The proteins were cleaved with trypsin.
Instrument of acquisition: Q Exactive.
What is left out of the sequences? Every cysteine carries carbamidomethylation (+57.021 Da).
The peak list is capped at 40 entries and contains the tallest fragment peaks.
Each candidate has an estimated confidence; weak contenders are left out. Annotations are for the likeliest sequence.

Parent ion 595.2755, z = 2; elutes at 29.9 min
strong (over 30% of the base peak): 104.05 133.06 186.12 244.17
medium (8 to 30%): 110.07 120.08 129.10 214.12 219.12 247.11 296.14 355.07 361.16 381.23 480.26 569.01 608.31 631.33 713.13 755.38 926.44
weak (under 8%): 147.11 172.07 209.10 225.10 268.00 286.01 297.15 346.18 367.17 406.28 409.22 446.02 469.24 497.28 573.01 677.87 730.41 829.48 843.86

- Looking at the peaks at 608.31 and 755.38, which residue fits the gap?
  The step is 147.07; phenylalanine (F) has residue mass 147.07 and matches it.

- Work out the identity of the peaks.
  immonium M 104.05
immonium H 110.07
immonium F 120.08
y1+ 133.06
internal NG 172.07
internal HA 209.10
internal SH 225.10
a3+ 244.17
internal ASH 296.14
internal ASHA 367.17
a4+ 381.23
b4+ 409.22
b5+ 480.26
b6+ 608.31
b7+ 755.38
b9+ 926.44

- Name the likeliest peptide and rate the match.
  IASHAQFNGMN - high, 99%

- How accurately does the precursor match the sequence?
  A theoretical m/z of 595.2746 puts the error at +1.6 ppm.